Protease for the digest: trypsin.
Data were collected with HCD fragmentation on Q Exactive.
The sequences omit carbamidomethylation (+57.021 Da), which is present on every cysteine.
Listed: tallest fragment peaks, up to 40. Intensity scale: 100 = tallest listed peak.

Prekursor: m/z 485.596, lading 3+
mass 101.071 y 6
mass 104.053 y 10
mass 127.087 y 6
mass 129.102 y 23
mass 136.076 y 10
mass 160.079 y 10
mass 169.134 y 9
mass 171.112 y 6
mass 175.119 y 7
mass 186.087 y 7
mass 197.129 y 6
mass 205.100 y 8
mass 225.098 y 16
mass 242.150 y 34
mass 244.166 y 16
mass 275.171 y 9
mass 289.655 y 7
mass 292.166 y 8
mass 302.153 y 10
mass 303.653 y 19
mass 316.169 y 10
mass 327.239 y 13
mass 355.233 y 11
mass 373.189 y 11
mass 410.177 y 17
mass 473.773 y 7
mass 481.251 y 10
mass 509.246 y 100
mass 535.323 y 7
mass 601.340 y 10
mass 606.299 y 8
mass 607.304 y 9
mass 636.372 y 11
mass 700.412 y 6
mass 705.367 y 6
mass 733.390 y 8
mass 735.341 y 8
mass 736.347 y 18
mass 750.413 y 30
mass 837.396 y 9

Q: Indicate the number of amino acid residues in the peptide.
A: Residues: 13.

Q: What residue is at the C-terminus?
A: Lysine, K.

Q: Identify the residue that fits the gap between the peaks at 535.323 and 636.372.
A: With a residue mass of 101.048, threonine (T) matches the gap of 101.049.

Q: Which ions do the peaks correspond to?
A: {"244.166": "y(2)", "535.323": "y(4)", "636.372": "y(5)", "750.413": "y(6)", "473.773": "y(8)++", "225.098": "b(2)", "410.177": "b(4)", "509.246": "b(5)", "606.299": "b(6)", "303.653": "b(6)++", "705.367": "b(7)", "129.102": "y(1)-H2O", "355.233": "y(3)-NH3", "733.390": "y(6)-NH3", "481.251": "a(5)", "169.134": "VP-CO internal", "186.087": "AN internal", "197.129": "VP internal", "292.166": "YK internal", "136.076": "Imm-Y"}

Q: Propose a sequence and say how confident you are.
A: SHANVPVNTYKPK, probability 99%

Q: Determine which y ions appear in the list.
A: y2, y4, y5, y6 and y8.

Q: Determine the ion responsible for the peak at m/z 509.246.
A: What appears at m/z 509.246 is b(5), namely the first 5 residues (SHANV), charge 1+.

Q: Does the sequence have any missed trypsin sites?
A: Count: 0.

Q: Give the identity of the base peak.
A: The identity of the m/z 509.246 peak is b(5): the first 5 residues (SHANV), charge 1+.